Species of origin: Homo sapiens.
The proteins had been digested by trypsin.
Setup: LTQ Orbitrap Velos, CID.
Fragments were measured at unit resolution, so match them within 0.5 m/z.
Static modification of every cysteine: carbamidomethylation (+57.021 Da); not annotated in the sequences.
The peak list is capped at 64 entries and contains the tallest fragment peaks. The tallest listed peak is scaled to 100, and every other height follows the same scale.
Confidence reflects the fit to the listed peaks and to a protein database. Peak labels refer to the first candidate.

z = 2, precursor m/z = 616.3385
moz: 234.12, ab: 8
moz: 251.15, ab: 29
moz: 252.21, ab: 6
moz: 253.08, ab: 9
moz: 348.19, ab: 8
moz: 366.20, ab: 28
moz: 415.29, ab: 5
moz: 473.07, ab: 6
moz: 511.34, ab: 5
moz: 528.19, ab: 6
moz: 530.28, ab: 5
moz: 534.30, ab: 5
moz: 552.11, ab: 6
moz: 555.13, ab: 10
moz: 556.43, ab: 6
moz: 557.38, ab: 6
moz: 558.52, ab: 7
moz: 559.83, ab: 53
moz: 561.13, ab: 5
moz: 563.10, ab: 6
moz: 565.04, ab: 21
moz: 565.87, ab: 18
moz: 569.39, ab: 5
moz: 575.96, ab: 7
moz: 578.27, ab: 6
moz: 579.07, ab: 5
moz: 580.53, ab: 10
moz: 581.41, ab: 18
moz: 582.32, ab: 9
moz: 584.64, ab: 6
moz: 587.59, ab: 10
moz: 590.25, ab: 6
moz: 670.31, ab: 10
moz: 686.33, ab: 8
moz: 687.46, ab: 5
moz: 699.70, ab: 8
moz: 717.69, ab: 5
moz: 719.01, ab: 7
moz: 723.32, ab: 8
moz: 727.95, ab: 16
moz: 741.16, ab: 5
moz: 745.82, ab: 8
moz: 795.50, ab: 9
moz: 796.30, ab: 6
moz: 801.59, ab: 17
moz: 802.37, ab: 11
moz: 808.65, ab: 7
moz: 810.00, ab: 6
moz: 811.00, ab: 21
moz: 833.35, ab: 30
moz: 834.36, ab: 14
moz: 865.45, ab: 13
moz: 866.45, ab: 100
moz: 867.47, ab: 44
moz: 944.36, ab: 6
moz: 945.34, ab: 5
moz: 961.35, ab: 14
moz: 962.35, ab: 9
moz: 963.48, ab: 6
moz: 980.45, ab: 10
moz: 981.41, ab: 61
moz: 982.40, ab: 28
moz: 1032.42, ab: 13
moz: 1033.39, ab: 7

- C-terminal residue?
  R, that is, arginine.

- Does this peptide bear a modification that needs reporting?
  The answer is yes: a heavy SILAC label on R10.

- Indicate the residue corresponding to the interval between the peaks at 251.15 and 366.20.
  The interval measures 115.05 and matches aspartate (D), residue mass 115.03.

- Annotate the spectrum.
  415.29 y3; 528.19 y4; 866.45 y7; 981.41 y8; 559.83 y9 2+; 251.15 b2; 366.20 b3; 511.34 y4-NH3; 348.19 b3-H2O; 686.33 b6-H2O; 867.47 y7 isotope; 982.40 y8 isotope

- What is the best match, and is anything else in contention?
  {"IHDPQLLTER[Label:13C(6)15N(4)]": "near certain"}

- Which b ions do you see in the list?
  b2 and b3.

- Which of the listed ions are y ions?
  y3, y4, y7, y8 and y9.

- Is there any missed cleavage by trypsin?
  It has none.